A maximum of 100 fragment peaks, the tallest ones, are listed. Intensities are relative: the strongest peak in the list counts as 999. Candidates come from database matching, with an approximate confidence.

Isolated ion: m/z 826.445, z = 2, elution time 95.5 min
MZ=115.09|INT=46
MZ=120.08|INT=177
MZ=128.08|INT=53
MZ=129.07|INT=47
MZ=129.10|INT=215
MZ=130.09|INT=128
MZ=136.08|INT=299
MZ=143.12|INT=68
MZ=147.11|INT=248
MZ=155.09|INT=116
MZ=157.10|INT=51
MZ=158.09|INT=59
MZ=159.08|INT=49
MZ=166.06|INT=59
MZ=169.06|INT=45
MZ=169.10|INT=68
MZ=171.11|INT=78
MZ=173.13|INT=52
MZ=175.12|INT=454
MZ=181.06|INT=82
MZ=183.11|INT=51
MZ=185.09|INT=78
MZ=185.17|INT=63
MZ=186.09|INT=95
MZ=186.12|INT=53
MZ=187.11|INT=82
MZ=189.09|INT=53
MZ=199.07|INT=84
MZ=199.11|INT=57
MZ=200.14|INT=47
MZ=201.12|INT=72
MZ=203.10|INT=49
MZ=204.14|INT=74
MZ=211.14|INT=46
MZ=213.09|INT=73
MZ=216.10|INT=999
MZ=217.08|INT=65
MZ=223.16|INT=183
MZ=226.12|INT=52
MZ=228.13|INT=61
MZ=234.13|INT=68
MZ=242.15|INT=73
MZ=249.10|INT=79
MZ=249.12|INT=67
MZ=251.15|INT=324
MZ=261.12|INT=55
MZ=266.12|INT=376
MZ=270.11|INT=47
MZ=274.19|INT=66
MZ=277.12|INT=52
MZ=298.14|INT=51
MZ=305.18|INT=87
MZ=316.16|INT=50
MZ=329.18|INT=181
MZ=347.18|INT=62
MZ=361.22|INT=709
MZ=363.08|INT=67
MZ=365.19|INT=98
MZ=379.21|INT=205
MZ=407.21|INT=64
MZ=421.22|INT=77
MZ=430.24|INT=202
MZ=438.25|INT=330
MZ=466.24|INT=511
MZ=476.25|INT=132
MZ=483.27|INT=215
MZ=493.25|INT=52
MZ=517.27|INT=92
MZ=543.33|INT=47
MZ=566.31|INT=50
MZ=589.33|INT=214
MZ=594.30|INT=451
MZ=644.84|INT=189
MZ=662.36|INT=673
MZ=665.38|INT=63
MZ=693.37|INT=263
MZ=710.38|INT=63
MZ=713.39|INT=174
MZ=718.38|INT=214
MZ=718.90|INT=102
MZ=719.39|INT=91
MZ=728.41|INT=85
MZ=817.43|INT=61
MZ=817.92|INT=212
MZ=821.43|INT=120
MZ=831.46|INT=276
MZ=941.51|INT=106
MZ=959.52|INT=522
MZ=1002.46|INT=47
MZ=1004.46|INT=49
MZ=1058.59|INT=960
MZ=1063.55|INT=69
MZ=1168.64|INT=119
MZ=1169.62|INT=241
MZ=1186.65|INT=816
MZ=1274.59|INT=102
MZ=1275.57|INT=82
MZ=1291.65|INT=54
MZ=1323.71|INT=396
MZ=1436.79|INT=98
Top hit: SQLHQVQLELDSVR (prob. 0.99)
Elemental formula: C70H118N22O24 | Calculated mass: 1650.8689 Da | Matched intensity: 69% | Backbone bonds with an ion: 12 of 13 | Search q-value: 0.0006 | Protein: Paramyosin (unc-15, P10567) | Specificity: one end was not made by the enzyme | Order not shown by the fragments: S1-Q2
Explained peaks: 216.10 is b(2), 1058.59 is y(9), 1186.65 is y(10), 361.22 is y(3), 662.36 is y(11)²⁺, 959.52 is y(8), 466.24 is b(4), 175.12 is y(1), 594.30 is b(5), 1323.71 is y(11), 266.12 is internal HQ, 438.25 is a(4), 251.15 is internal LH, 831.46 is y(7), 693.37 is b(6), 1169.62 is y(10)-NH3, 589.33 is y(5), 718.38 is y(6), 817.92 is p-NH3²⁺, 379.21 is internal QLH, 223.16 is internal LH-CO, 329.18 is b(3), 476.25 is y(4), 821.43 is b(7), 1168.64 is y(10)-H2O, 941.51 is y(8)-H2O, 718.90 is y(12)²⁺, 1436.79 is y(12), 365.19 is internal HQV, 199.07 is b(2)-NH3, 187.11 is internal SV, 242.15 is internal QL, 1063.55 is b(9), 169.10 is internal SV-H2O, 274.19 is y(2), 710.38 is y(12)-NH3²⁺, 665.38 is a(6), 228.13 is internal QV, 158.09 is y(1)-NH3, 493.25 is internal HQVQ, 566.31 is a(5), 200.14 is internal QV-CO

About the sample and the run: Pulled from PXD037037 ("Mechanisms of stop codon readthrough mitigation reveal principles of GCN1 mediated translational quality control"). Organisms in this study: Caenorhabditis elegans and Homo sapiens. The protease here was trypsin. Instrument: Q Exactive HF; fragmentation: HCD.